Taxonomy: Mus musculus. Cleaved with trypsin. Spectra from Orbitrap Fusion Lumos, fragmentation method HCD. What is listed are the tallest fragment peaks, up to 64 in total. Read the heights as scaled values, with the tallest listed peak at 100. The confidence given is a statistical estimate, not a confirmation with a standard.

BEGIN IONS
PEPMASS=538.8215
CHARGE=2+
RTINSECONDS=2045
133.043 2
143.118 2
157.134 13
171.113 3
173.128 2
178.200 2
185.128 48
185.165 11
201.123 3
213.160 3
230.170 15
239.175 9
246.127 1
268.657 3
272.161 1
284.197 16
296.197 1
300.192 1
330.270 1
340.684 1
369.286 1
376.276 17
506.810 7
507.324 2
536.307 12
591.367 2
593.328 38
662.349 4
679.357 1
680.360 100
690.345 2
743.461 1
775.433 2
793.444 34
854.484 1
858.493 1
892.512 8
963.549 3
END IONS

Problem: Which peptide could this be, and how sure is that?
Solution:
1) IAVISGC[Carbamidomethyl]K[TMT6plex] (prob. 99%)

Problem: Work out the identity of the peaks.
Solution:
133.043,imm C(cam)
143.118,int. AV-28
157.134,a2
171.113,int. AV
173.128,int. IS-28
185.128,b2
185.165,int. VI-28
201.123,int. IS
213.160,int. VI
230.170,tag ion
284.197,b3
300.192,int. VIS
340.684,y4^2
376.276,y1
536.307,y2
593.328,y3
662.349,y4-18
680.360,y4
775.433,y5-18
793.444,y5
892.512,y6
963.549,y7

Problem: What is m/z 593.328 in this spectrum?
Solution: The ion at m/z 593.328 is y3, corresponding to the last 3 residues (GCK), charge 1+.

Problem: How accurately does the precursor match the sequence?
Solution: The m/z calculates to 538.8204, so the error is +2.0 ppm.

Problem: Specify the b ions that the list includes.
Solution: b2 and b3.